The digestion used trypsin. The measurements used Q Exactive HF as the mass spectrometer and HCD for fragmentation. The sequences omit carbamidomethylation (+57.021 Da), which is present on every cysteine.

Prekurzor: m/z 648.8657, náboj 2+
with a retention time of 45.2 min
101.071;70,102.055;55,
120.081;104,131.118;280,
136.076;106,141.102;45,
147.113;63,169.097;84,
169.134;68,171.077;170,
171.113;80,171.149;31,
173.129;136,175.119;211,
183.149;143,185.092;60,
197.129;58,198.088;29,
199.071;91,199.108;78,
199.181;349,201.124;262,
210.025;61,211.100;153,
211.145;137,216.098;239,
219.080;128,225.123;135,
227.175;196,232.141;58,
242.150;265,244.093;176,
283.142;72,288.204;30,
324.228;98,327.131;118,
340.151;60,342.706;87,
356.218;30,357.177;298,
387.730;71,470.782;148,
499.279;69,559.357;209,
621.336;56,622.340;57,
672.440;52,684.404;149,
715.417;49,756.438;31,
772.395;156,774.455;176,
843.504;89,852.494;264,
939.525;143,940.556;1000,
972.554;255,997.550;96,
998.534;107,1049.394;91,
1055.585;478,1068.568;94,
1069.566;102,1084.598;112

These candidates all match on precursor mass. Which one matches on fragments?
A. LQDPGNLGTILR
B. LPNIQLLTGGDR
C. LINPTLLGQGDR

Best fit: A
Totals of matched b and y ions: 10 for A, 3 for B and 2 for C.

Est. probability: 0.99
Assignments: {"Imm-Q": 101.071, "y1": 175.119, "b2-NH3": 225.123, "b2": 242.150, "y2": 288.204, "b3-NH3": 340.151, "b3": 357.177, "y9²⁺": 470.782, "y5": 559.357, "y6": 672.440, "y8": 843.504, "y9": 940.556, "y10": 1055.585}